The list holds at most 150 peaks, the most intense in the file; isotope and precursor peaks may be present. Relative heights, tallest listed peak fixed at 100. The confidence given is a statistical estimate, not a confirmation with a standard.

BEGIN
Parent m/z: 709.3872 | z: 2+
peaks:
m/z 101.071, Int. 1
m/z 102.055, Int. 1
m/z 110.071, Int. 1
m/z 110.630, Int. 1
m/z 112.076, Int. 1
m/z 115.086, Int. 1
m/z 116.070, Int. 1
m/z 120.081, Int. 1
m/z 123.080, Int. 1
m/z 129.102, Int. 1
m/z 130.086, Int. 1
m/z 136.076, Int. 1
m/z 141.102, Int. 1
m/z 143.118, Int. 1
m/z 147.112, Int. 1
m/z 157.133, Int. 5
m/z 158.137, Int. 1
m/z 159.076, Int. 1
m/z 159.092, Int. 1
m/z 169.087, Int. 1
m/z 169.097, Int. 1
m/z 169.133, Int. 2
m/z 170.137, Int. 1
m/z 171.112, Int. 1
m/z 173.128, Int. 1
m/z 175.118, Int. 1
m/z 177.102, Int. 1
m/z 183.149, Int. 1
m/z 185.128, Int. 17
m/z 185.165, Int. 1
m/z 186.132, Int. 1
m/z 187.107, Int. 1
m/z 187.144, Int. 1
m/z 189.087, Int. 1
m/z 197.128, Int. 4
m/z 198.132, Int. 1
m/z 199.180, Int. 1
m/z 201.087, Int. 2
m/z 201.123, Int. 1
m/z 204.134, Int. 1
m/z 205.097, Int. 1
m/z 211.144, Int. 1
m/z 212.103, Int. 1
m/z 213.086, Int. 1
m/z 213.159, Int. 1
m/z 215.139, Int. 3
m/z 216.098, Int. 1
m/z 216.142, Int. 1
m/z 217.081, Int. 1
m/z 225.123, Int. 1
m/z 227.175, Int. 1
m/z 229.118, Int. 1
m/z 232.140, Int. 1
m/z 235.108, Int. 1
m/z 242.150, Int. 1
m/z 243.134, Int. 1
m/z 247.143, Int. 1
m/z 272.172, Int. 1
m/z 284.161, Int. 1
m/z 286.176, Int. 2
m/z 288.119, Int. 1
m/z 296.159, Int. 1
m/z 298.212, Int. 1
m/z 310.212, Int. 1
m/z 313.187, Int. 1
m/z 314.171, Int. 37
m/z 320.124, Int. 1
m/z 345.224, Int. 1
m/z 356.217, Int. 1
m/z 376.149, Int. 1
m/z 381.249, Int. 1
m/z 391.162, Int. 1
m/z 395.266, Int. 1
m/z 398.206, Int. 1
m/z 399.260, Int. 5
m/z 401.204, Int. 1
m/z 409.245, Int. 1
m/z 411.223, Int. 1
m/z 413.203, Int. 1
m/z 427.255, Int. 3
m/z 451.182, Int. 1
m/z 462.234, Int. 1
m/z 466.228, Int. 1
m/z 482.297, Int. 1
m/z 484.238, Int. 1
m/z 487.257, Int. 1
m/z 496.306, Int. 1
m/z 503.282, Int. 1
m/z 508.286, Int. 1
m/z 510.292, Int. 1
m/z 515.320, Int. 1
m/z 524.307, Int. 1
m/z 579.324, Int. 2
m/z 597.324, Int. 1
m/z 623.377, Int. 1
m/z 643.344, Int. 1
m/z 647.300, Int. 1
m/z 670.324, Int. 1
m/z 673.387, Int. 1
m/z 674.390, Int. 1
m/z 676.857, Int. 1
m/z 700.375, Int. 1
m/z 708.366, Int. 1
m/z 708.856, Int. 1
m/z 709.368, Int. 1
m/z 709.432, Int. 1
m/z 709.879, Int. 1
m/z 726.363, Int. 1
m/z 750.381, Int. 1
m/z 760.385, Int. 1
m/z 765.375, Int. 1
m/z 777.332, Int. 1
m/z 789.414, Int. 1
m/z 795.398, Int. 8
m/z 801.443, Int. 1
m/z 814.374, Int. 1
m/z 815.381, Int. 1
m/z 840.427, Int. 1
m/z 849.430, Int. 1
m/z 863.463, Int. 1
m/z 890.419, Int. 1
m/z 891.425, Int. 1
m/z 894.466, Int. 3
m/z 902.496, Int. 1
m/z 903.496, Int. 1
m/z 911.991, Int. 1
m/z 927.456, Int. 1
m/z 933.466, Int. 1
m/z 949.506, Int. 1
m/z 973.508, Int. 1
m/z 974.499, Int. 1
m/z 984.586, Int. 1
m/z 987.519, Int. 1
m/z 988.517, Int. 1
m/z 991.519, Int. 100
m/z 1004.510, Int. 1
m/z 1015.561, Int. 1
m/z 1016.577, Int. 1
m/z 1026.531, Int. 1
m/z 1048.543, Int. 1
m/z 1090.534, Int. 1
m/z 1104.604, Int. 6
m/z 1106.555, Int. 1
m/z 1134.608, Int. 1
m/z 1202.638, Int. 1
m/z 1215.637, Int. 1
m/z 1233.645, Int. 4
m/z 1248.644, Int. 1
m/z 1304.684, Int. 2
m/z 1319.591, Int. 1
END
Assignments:
| m/z | ion |
|---|---|
| 175.118 | y1+ |
| 232.140 | y2+ |
| 345.224 | y3+ |
| 508.286 | y4+ |
| 579.324 | y5+ |
| 795.398 | y7+ |
| 398.206 | y7++ |
| 894.466 | y8+ |
| 991.519 | y9+ |
| 1104.604 | y10+ |
| 1233.645 | y11+ |
| 1304.684 | y12+ |
| 185.128 | b2+ |
| 314.171 | b3+ |
| 427.255 | b4+ |
| 524.307 | b5+ |
| 623.377 | b6+ |
| 973.508 | y9-H2O+ |
| 974.499 | y9-NH3+ |
| 487.257 | y9-H2O++ |
| 1215.637 | y11-H2O+ |
| 296.159 | b3-H2O+ |
| 409.245 | b4-H2O+ |
| 157.133 | a2+ |
| 286.176 | a3+ |
| 399.260 | a4+ |
| 700.375 | parent-H2O++ |
| 143.118 | LG-CO internal |
| 169.097 | VS-H2O internal |
| 169.133 | PV-CO internal |
| 171.112 | LG internal |
| 183.149 | IP-CO internal |
| 187.107 | VS internal |
| 189.087 | SE-CO internal |
| 197.128 | PV internal |
| 201.087 | AQ[Deamidated] internal |
| 211.144 | IP internal |
| 215.139 | Q[Deamidated]I-CO internal |
| 217.081 | SE internal |
| 235.108 | AY internal |
| 243.134 | Q[Deamidated]I internal |
| 284.161 | PVS internal |
| 288.119 | SEA internal |
| 310.212 | IPV internal |
| 411.223 | AQ[Deamidated]IP internal |
| 413.203 | PVSE internal |
| 451.182 | SEAY internal |
| 484.238 | PVSEA internal |
| 647.300 | PVSEAY internal |
| 102.055 | imm(E) |
| 136.076 | imm(Y) |
| 158.137 | a2+ isotope |
| 170.137 | PV-CO internal isotope |
| 186.132 | b2+ isotope |
| 198.132 | PV internal isotope |
| 216.142 | Q[Deamidated]I-CO internal isotope |
Candidate sequences: {"IAQ[Deamidated]IPVSEAYLGR": "secure"}
Elemental formula: C64H104N16O20
Calculated mass: 1416.7613 Da
Precursor mass error: -1.0 ppm
Matched intensity: 90%
Bond coverage: 11 of 12
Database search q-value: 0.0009
Order taken from the database: S7-E8

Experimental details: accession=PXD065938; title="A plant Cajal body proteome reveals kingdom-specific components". Sample: Nicotiana benthamiana. The sample: material: leaf nuclear fractions and isolated Cajal bodies; extract: fluorescence-activated sorted nuclei and particles, crosslink reversed; method: label-free, Orbitrap Exploris 480, top20 HCD; pooled peak list. The proteins were cleaved with trypsin. Note that fragments of known charge are reported as if singly charged.